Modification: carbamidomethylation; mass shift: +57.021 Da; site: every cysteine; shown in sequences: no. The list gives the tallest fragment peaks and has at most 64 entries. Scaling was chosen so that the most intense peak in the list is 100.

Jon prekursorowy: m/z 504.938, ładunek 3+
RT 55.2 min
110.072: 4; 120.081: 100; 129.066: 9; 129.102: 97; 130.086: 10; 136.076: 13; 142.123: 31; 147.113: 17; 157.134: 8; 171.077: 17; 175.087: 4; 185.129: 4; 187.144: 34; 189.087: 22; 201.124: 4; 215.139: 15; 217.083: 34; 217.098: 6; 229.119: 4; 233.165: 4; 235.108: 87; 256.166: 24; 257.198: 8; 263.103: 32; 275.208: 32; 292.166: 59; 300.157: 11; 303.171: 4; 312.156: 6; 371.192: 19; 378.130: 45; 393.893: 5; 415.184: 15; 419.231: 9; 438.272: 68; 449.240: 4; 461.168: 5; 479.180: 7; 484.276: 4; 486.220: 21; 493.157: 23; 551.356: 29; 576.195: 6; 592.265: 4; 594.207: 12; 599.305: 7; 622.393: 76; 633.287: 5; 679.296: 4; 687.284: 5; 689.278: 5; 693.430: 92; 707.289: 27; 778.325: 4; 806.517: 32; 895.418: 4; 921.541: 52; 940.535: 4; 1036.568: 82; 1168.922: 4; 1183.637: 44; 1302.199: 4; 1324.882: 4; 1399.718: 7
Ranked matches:
1) ITDFDDLAAIYKK, 0.99
Theoretical neutral mass: 1511.7872 Da
Bonds covered: 12 of 12
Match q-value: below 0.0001
Measured neutral mass: 1511.792 Da
Order not shown by the fragments: none
Identified fragments:
110.072: 4 "?"; 120.081: 100 "Imm-F"; 129.066: 9 "?"; 129.102: 97 "y(1)-18"; 130.086: 10 "y(1)-17"; 136.076: 13 "Imm-Y"; 142.123: 31 "?"; 147.113: 17 "y(1)"; 157.134: 8 "int(LA-28)"; 171.077: 17 "?"; 175.087: 4 "?"; 185.129: 4 "int(LA)"; 187.144: 34 "a(2)"; 189.087: 22 "int(TD-28)"; 201.124: 4 "int(DL-28)"; 215.139: 15 "b(2)"; 217.083: 34 "int(TD)"; 217.098: 6 "?"; 229.119: 4 "int(DL)"; 233.165: 4 "?"; 235.108: 87 "int(DF-28)"; 256.166: 24 "int(LAA)"; 257.198: 8 "y(2)-18"; 263.103: 32 "int(DF)"; 275.208: 32 "y(2)"; 292.166: 59 "int(YK)"; 300.157: 11 "int(DLA)"; 303.171: 4 "?"; 312.156: 6 "b(3)-18"; 371.192: 19 "int(DLAA)"; 378.130: 45 "int(DFD)"; 393.893: 5 "?"; 415.184: 15 "int(DDLA)"; 419.231: 9 "int(AAIY)"; 438.272: 68 "y(3)"; 449.240: 4 "?"; 461.168: 5 "?"; 479.180: 7 "int(TDFD)"; 484.276: 4 "?"; 486.220: 21 "?"; 493.157: 23 "int(DFDD)"; 551.356: 29 "y(4)"; 576.195: 6 "?"; 592.265: 4 "b(5)"; 594.207: 12 "?"; 599.305: 7 "?"; 622.393: 76 "y(5)"; 633.287: 5 "?"; 679.296: 4 "a(6)"; 687.284: 5 "?"; 689.278: 5 "b(6)-18"; 693.430: 92 "y(6)"; 707.289: 27 "b(6)"; 778.325: 4 "?"; 806.517: 32 "y(7)"; 895.418: 4 "?"; 921.541: 52 "y(8)"; 940.535: 4 "?"; 1036.568: 82 "y(9)"; 1168.922: 4 "?"; 1183.637: 44 "y(10)"; 1302.199: 4 "?"; 1324.882: 4 "?"; 1399.718: 7 "y(12)"

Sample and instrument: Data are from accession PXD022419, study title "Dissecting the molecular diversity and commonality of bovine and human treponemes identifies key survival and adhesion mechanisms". Sample conditions: organism: Treponema phagedenis; material: cell pellet. The sample was digested using trypsin. Data were collected on Q Exactive.